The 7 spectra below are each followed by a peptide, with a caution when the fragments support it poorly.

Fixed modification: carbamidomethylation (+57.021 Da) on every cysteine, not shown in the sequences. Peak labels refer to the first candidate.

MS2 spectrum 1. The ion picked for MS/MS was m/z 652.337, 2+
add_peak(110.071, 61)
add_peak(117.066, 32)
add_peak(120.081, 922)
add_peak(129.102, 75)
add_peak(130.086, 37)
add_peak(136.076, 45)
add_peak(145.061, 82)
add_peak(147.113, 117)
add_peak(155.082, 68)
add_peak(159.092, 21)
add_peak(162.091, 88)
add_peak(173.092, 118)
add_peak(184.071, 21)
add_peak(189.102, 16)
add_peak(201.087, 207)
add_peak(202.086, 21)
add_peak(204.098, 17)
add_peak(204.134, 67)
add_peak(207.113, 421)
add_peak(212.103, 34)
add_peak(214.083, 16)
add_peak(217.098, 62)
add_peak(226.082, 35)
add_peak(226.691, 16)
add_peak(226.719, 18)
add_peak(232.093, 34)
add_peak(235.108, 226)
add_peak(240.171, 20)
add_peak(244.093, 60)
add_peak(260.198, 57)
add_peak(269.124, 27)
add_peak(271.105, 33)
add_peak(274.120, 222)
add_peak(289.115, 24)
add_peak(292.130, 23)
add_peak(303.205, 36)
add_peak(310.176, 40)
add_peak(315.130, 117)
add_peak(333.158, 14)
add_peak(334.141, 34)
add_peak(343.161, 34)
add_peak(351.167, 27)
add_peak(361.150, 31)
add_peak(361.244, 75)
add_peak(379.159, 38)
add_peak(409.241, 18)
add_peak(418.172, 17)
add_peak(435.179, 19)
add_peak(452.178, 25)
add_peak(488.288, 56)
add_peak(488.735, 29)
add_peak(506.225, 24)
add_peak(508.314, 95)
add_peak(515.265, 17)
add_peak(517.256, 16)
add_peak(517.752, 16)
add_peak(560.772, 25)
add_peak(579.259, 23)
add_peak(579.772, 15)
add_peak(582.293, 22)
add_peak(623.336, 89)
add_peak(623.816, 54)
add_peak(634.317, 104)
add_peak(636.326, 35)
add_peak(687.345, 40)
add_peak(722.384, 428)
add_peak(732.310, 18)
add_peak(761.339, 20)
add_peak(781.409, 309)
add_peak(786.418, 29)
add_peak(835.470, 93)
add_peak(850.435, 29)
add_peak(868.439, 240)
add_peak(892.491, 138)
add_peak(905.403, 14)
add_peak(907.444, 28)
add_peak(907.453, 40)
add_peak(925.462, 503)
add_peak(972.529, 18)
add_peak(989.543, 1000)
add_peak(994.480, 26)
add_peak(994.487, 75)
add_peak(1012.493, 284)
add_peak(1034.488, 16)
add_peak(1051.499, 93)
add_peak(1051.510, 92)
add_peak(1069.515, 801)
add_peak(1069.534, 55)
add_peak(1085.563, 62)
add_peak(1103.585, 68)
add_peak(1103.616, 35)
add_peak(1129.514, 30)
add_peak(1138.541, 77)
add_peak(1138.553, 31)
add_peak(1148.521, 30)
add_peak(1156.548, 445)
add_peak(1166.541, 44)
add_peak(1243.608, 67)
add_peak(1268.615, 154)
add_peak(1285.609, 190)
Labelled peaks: 147.113 -> y1 | 989.543 -> y8 | 1103.585 -> y9 | 201.087 -> b2 | 315.130 -> b3 | 129.102 -> y1-H2O | 130.086 -> y1-NH3 | 173.092 -> a2
Putative peptide: EANLLM[+15.9949]QNLNK 80%
Neutral mass: 1302.659 Da

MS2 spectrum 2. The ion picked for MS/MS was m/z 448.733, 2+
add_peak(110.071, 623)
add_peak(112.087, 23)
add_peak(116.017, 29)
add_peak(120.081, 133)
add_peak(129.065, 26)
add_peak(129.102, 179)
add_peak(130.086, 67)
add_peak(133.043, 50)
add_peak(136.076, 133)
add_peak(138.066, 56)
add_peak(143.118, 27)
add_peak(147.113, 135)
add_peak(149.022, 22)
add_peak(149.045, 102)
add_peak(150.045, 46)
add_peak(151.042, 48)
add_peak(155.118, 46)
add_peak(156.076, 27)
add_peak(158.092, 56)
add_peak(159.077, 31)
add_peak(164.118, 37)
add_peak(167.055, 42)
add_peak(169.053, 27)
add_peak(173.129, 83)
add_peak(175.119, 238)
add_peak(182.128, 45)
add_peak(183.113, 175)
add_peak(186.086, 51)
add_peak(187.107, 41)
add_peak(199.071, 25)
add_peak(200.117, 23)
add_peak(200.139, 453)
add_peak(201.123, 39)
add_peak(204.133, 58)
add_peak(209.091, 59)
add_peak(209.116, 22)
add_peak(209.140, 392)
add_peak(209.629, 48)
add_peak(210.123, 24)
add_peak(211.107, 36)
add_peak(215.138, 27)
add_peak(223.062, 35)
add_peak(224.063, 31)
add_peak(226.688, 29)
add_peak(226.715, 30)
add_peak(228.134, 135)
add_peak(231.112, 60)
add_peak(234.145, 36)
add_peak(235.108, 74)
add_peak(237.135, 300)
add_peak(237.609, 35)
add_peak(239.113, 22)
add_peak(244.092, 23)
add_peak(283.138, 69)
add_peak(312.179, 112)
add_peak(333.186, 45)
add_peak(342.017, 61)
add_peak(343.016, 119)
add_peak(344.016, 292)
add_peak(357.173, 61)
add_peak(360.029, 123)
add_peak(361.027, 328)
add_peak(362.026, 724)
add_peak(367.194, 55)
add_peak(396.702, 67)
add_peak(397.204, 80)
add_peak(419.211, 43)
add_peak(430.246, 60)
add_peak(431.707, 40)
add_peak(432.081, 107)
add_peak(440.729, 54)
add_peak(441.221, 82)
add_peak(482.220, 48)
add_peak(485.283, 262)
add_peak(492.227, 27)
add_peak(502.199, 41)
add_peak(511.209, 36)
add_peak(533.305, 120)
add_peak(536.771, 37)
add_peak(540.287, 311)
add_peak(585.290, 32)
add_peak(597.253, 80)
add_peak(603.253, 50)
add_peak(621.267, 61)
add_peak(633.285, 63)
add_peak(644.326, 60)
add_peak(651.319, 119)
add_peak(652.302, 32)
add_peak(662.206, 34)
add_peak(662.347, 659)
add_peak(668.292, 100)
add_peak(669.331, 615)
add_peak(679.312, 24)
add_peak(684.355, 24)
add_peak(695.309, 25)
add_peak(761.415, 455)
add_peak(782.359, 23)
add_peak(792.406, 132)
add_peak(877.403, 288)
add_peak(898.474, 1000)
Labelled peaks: 175.119 -> y1 | 312.179 -> y2 | 441.221 -> y3 | 540.287 -> y4 | 669.331 -> y5 | 228.134 -> b2 | 357.173 -> b3 | 585.290 -> b5 | 158.092 -> y1-NH3 | 651.319 -> y5-H2O | 652.302 -> y5-NH3 | 210.123 -> b2-H2O | 211.107 -> b2-NH3 | 200.139 -> a2 | 110.071 -> immonium H | 112.087 -> immonium R-NH3
Putative peptide: NLEVEHR 95%
Elemental formula: C37H61N13O13
Bond coverage: 5 of 6
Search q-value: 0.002
Protein match: Girdin (CCDC88A, Q3V6T2)
Protein's organism: Homo sapiens
Neutral mass: 895.451 Da

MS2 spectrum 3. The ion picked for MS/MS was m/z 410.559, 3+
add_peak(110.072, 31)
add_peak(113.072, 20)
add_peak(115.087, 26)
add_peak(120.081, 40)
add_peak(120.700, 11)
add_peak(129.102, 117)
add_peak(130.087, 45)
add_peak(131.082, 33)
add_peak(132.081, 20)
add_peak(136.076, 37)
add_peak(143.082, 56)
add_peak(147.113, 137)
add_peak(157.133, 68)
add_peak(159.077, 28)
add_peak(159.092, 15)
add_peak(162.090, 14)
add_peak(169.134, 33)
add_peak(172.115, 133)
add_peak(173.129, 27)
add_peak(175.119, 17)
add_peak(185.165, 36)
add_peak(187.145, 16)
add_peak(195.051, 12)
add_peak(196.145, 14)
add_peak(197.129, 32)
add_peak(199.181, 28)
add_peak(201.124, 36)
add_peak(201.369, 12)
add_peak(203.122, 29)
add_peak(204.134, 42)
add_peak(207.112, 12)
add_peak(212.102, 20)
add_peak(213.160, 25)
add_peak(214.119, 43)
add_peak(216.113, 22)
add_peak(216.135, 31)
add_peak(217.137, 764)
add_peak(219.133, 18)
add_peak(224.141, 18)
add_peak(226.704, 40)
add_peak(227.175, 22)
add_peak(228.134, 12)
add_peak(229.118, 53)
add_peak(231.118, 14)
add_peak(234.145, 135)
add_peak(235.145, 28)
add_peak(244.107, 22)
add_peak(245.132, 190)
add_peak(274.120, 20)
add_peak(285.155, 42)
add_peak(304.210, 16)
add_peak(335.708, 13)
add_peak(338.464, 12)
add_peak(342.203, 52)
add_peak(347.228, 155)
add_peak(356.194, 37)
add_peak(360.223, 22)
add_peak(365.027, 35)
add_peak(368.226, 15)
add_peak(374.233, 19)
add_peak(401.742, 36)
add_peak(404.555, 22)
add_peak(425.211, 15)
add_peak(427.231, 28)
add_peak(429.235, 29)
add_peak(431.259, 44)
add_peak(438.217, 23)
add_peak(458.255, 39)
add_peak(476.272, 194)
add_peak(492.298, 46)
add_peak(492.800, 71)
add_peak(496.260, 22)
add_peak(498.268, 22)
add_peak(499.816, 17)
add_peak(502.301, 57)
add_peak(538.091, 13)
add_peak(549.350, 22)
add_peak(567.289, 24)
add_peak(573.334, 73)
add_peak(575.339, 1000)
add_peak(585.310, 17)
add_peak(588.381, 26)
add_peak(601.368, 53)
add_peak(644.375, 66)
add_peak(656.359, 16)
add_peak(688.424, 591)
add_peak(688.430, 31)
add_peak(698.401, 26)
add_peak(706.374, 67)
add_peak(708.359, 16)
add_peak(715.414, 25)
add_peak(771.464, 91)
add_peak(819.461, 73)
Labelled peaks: 147.113 -> y1 | 131.082 -> y2^2 | 374.233 -> y3 | 431.259 -> y4 | 216.135 -> y4^2 | 458.255 -> y8^2 | 129.102 -> y1-H2O | 130.087 -> y1-NH3 | 404.555 -> parent-H2O^3 | 159.092 -> immonium W
Putative peptide: KEGWGLQGLNK 60%
Neutral mass: 1228.655 Da

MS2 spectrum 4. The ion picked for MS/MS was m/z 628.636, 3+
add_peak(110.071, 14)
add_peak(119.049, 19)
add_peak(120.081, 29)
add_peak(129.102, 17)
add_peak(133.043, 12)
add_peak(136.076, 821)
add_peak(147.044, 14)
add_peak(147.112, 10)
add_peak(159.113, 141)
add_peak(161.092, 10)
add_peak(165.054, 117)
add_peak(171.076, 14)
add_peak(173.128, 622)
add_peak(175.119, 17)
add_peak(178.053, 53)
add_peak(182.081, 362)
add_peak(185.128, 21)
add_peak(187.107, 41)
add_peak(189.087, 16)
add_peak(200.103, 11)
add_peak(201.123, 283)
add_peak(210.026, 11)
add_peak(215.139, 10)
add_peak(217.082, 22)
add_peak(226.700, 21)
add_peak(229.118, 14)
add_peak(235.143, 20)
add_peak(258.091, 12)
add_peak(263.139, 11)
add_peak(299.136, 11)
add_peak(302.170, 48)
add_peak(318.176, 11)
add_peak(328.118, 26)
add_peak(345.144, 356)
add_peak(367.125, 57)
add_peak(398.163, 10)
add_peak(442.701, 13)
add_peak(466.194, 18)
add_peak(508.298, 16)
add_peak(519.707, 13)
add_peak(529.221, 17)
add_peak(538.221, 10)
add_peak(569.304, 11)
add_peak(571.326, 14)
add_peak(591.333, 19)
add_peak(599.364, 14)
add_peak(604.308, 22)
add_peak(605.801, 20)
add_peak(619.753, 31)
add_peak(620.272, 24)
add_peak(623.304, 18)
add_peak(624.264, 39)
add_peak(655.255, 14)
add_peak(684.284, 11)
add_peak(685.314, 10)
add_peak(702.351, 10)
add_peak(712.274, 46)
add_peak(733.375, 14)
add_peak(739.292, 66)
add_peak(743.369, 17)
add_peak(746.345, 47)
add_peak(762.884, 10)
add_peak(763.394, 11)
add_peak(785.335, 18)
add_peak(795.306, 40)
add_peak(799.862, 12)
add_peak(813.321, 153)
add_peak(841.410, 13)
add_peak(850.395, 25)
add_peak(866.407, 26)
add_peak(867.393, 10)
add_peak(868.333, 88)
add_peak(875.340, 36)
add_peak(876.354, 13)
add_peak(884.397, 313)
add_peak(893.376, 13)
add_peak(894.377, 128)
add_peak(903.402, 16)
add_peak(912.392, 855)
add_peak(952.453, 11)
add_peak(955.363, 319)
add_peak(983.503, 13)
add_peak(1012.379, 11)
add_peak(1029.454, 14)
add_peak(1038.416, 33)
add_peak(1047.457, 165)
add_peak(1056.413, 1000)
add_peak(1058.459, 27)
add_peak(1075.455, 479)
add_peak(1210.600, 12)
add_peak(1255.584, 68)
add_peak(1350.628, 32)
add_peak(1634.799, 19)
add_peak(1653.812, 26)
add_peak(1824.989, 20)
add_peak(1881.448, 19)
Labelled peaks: 147.112 -> y1 | 569.304 -> y5 | 743.369 -> y7 | 903.402 -> y8 | 1210.600 -> y11 | 605.801 -> y11^2 | 799.862 -> y14^2 | 850.395 -> y15^2 | 185.128 -> b2 | 129.102 -> y1-H2O | 110.071 -> immonium H | 133.043 -> immonium C(cam)
Putative peptide: LATPCMPPLCSSPTSHK 90%
Elemental formula: C79H130N22O25S3
Bond coverage: 7 of 16
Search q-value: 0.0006
Protein match: E3 ubiquitin-protein ligase HERC2 (HERC2, O95714)
Protein's organism: Homo sapiens
Neutral mass: 1882.886 Da

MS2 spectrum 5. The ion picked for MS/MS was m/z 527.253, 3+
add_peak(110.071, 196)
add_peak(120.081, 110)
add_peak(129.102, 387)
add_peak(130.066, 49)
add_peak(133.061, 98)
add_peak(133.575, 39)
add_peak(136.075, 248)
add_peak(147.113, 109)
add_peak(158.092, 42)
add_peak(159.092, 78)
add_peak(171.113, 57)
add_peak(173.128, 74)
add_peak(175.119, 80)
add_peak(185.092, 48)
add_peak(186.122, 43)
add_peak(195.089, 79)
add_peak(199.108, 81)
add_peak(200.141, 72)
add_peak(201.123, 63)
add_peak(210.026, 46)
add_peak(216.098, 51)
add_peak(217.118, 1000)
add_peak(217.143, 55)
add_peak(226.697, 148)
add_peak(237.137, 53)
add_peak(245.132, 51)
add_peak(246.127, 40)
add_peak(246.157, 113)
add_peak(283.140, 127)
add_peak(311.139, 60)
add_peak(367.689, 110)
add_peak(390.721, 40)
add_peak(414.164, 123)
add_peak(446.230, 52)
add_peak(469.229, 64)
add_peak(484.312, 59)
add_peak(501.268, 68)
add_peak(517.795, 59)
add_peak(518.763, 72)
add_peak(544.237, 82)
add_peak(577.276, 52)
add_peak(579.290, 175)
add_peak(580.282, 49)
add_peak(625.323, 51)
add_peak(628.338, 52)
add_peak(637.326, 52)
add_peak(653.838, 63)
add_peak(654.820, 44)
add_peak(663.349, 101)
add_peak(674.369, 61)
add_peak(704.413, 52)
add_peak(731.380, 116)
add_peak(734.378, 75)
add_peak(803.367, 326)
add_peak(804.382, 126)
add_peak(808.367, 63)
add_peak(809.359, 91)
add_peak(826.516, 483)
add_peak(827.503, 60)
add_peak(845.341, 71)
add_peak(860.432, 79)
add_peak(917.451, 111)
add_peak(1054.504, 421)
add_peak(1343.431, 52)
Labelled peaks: 175.119 -> y1 | 246.157 -> y2 | 446.230 -> y4 | 577.276 -> y5 | 803.367 -> y7 | 237.137 -> b2 | 579.290 -> b5 | 158.092 -> y1-NH3 | 110.071 -> immonium H
Putative peptide: HVLDNPTPEMEAAR 90%
Elemental formula: C66H106N20O23S
Bond coverage: 7 of 13
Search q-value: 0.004
Protein match: SLAIN motif-containing protein 1 (SLAIN1, Q8ND83)
Protein's organism: Homo sapiens
Neutral mass: 1578.737 Da

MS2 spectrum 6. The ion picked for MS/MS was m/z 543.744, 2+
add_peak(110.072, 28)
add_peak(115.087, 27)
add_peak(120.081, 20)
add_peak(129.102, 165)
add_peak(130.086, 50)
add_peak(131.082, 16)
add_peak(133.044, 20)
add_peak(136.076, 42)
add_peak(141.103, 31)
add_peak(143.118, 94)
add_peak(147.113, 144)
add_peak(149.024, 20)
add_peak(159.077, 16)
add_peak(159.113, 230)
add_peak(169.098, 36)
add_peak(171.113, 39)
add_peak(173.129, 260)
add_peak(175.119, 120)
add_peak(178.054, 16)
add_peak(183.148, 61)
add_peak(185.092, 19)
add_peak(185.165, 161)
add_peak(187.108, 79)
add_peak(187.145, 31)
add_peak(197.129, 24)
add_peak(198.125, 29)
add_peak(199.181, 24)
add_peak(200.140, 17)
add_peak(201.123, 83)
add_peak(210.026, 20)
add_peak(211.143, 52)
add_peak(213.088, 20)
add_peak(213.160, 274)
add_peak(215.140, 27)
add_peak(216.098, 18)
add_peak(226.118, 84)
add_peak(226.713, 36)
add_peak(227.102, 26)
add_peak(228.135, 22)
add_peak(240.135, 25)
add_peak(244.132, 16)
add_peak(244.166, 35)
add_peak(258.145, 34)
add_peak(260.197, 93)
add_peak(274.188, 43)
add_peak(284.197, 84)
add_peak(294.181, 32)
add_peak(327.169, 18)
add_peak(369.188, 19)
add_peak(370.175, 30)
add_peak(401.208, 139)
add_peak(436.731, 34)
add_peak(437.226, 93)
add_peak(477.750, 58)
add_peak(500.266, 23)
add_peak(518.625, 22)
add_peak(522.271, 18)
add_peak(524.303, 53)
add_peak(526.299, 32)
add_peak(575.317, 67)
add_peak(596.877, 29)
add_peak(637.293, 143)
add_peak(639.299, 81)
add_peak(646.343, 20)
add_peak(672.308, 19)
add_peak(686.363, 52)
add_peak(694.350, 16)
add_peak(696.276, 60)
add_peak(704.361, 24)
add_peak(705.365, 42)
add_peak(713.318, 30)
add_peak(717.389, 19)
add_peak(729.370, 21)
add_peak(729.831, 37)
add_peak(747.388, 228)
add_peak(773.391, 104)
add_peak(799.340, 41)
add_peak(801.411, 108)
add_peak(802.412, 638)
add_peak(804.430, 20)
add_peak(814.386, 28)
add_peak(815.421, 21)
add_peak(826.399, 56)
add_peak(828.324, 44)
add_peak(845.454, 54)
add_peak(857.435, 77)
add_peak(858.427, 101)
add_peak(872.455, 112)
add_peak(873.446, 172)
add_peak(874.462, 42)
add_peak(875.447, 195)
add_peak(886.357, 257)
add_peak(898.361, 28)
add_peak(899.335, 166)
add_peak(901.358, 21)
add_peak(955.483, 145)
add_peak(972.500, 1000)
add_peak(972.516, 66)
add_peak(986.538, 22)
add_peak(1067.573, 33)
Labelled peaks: 147.113 -> y1 | 294.181 -> y2 | 639.299 -> y5 | 886.357 -> y7 | 201.123 -> b2 | 129.102 -> y1-H2O | 130.086 -> y1-NH3 | 173.129 -> a2 | 120.081 -> immonium F | 133.044 -> immonium C(cam)
Putative peptide: SLSCSEEFK 90%
Elemental formula: C45H71N11O18S
Bond coverage: 4 of 8
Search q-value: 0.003
Protein match: Protein MCM10 homolog (MCM10, Q7L590)
Protein's organism: Homo sapiens
Neutral mass: 1085.473 Da

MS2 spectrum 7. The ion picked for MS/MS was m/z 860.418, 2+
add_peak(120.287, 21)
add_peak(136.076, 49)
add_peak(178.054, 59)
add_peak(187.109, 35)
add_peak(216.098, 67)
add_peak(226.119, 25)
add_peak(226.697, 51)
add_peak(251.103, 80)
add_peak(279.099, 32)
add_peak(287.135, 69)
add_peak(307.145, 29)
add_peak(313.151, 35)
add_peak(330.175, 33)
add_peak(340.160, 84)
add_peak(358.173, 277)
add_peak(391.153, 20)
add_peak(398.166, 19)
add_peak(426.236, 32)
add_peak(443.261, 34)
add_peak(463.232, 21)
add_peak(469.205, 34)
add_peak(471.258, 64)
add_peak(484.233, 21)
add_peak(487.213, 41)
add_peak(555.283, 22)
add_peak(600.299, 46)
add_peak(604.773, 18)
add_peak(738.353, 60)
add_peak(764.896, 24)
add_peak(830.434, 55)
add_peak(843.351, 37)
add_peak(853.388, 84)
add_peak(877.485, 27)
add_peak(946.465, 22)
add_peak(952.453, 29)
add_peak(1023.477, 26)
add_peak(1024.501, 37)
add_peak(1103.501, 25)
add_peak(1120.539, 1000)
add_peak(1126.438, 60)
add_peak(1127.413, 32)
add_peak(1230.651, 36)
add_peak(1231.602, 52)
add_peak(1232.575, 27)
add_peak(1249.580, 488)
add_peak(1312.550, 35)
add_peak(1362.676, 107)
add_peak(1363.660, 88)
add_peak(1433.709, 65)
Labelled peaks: 1023.477 -> y8 | 1120.539 -> y9 | 1362.676 -> y11 | 358.173 -> b3 | 487.213 -> b4 | 600.299 -> b5 | 1103.501 -> b9 | 471.258 -> y4-H2O | 469.205 -> b4-H2O | 226.119 -> internal PQ | 136.076 -> immonium Y
Putative peptide: LM[+15.9949]PELPQYDQDNLK 75%; LMP[+15.9949]ELPQYDQDNLK 10%
Protein match: E3 ubiquitin-protein ligase listerin (LTN1, O94822)
Protein's organism: Homo sapiens
Neutral mass: 1718.821 Da

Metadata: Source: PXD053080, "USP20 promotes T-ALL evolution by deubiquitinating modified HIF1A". This sample is of Homo sapiens origin. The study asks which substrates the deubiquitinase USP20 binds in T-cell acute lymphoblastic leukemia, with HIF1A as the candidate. Protease used: trypsin. Spectra were acquired on Orbitrap Exploris 480. Processing: isotope clusters collapsed and converted to charge 1; other peaks left as measured.